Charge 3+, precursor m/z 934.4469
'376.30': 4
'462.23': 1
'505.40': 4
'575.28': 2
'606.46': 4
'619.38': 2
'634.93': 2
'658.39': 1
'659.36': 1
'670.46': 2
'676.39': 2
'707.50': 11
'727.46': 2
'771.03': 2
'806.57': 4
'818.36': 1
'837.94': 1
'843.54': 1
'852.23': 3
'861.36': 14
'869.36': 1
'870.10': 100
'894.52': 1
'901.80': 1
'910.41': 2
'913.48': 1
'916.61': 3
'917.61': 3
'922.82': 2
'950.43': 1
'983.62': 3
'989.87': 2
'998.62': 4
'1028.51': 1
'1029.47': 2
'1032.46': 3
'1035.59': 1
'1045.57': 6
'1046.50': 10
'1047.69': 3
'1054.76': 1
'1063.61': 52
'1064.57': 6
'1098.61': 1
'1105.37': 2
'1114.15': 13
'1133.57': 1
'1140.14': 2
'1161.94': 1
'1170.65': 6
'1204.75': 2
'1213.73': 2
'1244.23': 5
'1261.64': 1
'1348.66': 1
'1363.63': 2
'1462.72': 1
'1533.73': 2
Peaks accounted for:
376.30	y1 +K[TMT6plex]
505.40	y2 +E
606.46	y3 +T
707.50	y4 +T
806.57	y5 +V
634.93	y9²⁺
670.46	y10²⁺ +A
727.46	y11²⁺ +N
870.10	y14²⁺ +PTS
983.62	y16²⁺ +NI
1114.15	y18²⁺ +TC[Carbamidomethyl]
1170.65	y19²⁺ +L
1244.23	y20²⁺ +F
575.28	b5
676.39	b6 +T
1261.64	b11
1348.66	b12 +S
1462.72	b13 +N
1533.73	b14 +A
998.62	b18²⁺
1045.57	b9-H2O
1046.50	b9-NH3
861.36	y14-H2O²⁺ or y14-NH3²⁺
1063.61	b9 or y17²⁺
1047.69	b9-NH3 13C
Likeliest peptide: NAEFLTC[Carbamidomethyl]NIPTSNASNNM[Oxidation]VTTEK[TMT6plex] 0.99
Mods: carbamidomethylation on C7, oxidation on M18 and a TMT 6/10/11-plex tag on K23 | Elemental formula: C113[13C]4H190N31[15N]O43S2 | Intensity explained: 82% | Backbone bonds with an ion: 15 of 22 | Protein: Double-stranded RNA-specific adenosine deaminase (ADAR, P55265) | Order taken from the database: N1-E3, N8-I9, P10-T11, S15-M18

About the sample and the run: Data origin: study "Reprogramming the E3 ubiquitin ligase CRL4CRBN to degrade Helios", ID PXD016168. Sample from Homo sapiens. Sample details: run type: fraction series; strain: Jurkat; material: cells; health: T-cell acute lymphoblastic leukemia cell line; time: 4 hours; tmt channels: vehicle (DMSO) x3, ALV1 1 µM, ALV2 1 µM; fraction: 11. Proteins were digested with trypsin. Note that the data were acquired on Orbitrap Fusion Lumos with CID fragmentation. Fragment tolerance: 0.5 m/z.